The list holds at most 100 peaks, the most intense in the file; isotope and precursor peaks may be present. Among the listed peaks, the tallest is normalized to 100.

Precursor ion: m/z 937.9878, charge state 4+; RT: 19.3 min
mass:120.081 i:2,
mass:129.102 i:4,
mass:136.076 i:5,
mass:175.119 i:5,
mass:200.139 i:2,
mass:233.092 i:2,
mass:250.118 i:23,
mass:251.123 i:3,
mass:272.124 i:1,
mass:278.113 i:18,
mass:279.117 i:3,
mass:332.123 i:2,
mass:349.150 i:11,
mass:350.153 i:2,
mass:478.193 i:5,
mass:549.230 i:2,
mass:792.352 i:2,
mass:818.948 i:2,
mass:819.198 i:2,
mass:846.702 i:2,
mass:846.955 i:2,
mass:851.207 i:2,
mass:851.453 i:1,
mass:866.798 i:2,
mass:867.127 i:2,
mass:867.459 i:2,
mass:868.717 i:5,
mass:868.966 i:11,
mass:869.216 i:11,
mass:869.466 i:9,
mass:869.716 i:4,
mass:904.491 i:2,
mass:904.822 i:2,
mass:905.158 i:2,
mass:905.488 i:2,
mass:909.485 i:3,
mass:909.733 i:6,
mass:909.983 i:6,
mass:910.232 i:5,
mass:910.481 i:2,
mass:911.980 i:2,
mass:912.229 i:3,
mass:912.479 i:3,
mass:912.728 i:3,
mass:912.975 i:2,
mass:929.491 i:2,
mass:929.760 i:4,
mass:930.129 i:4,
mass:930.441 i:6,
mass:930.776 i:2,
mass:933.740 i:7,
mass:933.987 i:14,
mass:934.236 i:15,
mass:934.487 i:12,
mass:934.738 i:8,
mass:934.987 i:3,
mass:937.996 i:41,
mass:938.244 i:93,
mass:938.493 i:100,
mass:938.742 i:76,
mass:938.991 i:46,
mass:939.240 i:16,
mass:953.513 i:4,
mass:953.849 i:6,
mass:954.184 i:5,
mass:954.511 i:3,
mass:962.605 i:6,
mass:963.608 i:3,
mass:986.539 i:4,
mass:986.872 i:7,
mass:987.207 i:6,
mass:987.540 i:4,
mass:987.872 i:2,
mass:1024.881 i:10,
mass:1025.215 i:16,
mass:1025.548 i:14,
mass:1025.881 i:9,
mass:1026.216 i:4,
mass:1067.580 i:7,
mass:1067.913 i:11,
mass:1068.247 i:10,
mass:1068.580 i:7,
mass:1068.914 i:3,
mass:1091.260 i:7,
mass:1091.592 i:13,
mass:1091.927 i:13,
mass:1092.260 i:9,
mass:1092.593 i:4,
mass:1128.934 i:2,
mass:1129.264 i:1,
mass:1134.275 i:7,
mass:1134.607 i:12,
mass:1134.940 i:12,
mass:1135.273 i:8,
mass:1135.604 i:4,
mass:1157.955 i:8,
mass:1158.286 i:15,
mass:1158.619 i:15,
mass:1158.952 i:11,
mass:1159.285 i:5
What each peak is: Imm-F 120.081, Imm-Y 136.076, y1 175.119, int. AK 200.139, a2 250.118, int. MF-CO 251.123, int. AEA 272.124, b2 278.113, int. MF 279.117, b3-NH3 332.123, b3 349.150, b3 13C 350.153, b4 478.193, b5 549.230, b7 792.352, y21+++ 866.798, y21+++ 13C 867.127, y21+++ 13C2 867.459, y29++++ 868.717, y29++++ 13C 868.966, y29++++ 13C2 869.216, y29++++ 13C3 869.466, y22+++ 904.491, y22+++ 13C 904.822, y22+++ 13C2 905.158, y22+++ 13C3 905.488, y30++++ 909.485, y30++++ 13C 909.733, y30++++ 13C2 909.983, y30++++ 13C3 910.232, parent-NH3++++ 933.740, parent-NH3++++ 13C 933.987, parent-NH3++++ 13C2 934.236, parent-NH3++++ 13C3 934.487, parent++++ 937.996, parent++++ 13C 938.244, parent++++ 13C2 938.493, parent++++ 13C3 938.742, y23+++ 953.513, y23+++ 13C 953.849, y23+++ 13C2 954.184, y23+++ 13C3 954.511, y8 962.605, y8 13C 963.608, y24+++ 986.539, y24+++ 13C 986.872, y24+++ 13C2 987.207, y24+++ 13C3 987.540, y25+++ 1024.881, y25+++ 13C 1025.215, y25+++ 13C2 1025.548, y25+++ 13C3 1025.881, y26+++ 1067.580, y26+++ 13C 1067.913, y26+++ 13C2 1068.247, y26+++ 13C3 1068.580, y27+++ 1091.260, y27+++ 13C 1091.592, y27+++ 13C2 1091.927, y27+++ 13C3 1092.260, y28+++ 1134.275, y28+++ 13C 1134.607, y28+++ 13C2 1134.940, y28+++ 13C3 1135.273, y29+++ 1157.955, y29+++ 13C 1158.286, y29+++ 13C2 1158.619, y29+++ 13C3 1158.952
Assignment: NYAEAKDVFLGMFLYEYARRHPDYSVVLLLR (very strong, 99%)
Modified residues: none
Theoretical neutral mass: 3747.9236 Da
Share of listed intensity explained: 84%
Cleavages seen: 12 of 30
From protein: Albumin (ALB, P02768)
Protein positions: 342-372
Neutral mass: 3747.922 Da
Order taken from the database: G11-D23, Y24-L30

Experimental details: Sampled organism(s): Homo sapiens. Digestion: trypsin. Fragmentation used: HCD.